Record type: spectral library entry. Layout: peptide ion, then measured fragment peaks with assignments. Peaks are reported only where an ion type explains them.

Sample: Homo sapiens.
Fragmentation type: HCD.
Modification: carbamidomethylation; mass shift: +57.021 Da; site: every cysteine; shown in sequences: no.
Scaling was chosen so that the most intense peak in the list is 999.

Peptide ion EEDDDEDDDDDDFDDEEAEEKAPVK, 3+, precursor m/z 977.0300
231.062 361 internal-DD
231.098 425 a2
241.082 999 b2-H2O
245.078 200 internal-ED
259.093 443 b2
343.236 834 y3
346.089 537 internal-DDD
356.109 591 b3-H2O
414.269 344 y4
461.116 136 internal-DDDD
471.138 198 b4-H2O
475.133 148 internal-EDDD
542.370 184 y5
586.157 164 b5-H2O
868.883 162 y15^2
871.491 367 y8
926.402 355 y16^2
983.911 380 y17^2
1000.522 137 y9
1041.418 375 y18^2
1041.922 577 y18^2 13C
1098.927 565 y19^2
1154.955 200 y20-NH3^2
1163.456 193 y20^2
1336.012 148 y23^2
Conf.: 0.99